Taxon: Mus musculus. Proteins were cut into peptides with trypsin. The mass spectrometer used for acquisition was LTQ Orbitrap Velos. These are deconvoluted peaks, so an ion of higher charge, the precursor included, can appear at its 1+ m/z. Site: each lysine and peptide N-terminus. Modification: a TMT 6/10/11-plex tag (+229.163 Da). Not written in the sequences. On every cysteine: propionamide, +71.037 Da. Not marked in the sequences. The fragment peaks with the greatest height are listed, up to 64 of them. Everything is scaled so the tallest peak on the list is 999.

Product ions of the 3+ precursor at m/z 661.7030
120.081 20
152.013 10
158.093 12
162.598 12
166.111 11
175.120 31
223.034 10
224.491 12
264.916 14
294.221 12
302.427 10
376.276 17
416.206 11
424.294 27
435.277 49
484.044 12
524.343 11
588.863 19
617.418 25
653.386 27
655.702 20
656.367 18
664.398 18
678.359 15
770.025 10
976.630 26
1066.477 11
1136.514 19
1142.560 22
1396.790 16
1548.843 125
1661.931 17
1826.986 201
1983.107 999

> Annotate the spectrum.
175.12 y1 +R | 435.28 y3 +LF | 678.36 y5 +QD | 1136.51 y9 | 294.22 b1(2+) +K | 424.29 b3(2+) +LF | 976.63 b4 +E | 524.34 b5(2+) +A | 588.86 b6(2+) +E | 653.39 b7(2+) +E | 1548.84 b9 +QD | 1661.93 b10 +L | 158.09 y1-NH3 | 655.70 precursor-H2O(3+) | 1983.11 precursor | 120.08 Imm-F

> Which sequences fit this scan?
KLFEAEEQDLFR
P(correct): 99%

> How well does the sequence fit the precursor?
Calculated m/z: 661.7032; error: -0.4 ppm.

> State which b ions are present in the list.
b1, b3, b4, b5, b6, b7, b9 and b10.

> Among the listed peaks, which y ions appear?
y1, y3, y5 and y9.